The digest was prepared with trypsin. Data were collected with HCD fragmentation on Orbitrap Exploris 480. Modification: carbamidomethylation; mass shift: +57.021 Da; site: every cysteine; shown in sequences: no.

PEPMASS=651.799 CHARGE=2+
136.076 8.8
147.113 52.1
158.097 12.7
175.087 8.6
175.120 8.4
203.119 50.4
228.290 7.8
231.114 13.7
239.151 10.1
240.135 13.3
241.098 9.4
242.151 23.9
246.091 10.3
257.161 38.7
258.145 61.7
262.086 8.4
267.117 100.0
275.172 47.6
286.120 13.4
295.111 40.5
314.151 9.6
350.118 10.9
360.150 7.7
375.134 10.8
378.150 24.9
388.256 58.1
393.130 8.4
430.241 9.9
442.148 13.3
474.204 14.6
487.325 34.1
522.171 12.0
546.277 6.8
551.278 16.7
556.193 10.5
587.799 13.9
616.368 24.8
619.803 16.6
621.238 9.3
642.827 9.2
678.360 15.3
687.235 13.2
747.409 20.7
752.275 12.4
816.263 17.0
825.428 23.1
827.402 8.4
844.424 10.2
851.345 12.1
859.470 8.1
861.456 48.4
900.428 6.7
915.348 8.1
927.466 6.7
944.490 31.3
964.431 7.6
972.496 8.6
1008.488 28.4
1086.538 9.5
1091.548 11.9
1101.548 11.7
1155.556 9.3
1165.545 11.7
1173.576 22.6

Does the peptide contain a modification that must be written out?
Yes, as follows: oxidation on M1 and oxidation on M3.

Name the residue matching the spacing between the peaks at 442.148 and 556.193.
Peak-to-peak difference 114.045; matches asparagine (N), residue mass 114.043.

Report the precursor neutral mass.
1301.583 Da; that is (m/z − 1.00728) times 2.

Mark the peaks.
147.113 → y1
231.114 → b2-CH4SO
242.151 → LQ internal
246.091 → NM internal
257.161 → y2-H2O
258.145 → y2-NH3
262.086 → M[+15.9949]N internal
267.117 → a2
275.172 → y2
295.111 → b2
375.134 → NME internal
378.150 → b3-CH4SO
388.256 → y3
393.130 → M[+15.9949]NM internal
442.148 → b3
474.204 → NMEV internal
487.325 → y4
522.171 → M[+15.9949]NME internal
556.193 → b4
616.368 → y5
619.803 → parent-CH4SO^2+
687.235 → b5
747.409 → y6
752.275 → b6-CH4SO
844.424 → y7-NH3
851.345 → b7-CH4SO
861.456 → y7
915.348 → b7
944.490 → y8-CH4SO
964.431 → b8-CH4SO
1008.488 → y8
1155.556 → y9

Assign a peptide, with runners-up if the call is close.
M[+15.9949]FM[+15.9949]NMEVLQK
Estimated confidence: 99%
Competing matches: none close
Probable co-eluting peptide: KSNFFFTPGTR [z=2] - y1 175.120, y4 430.241, y6 678.360, y7 825.428, y8 972.496, y9 1086.538, y10 1173.576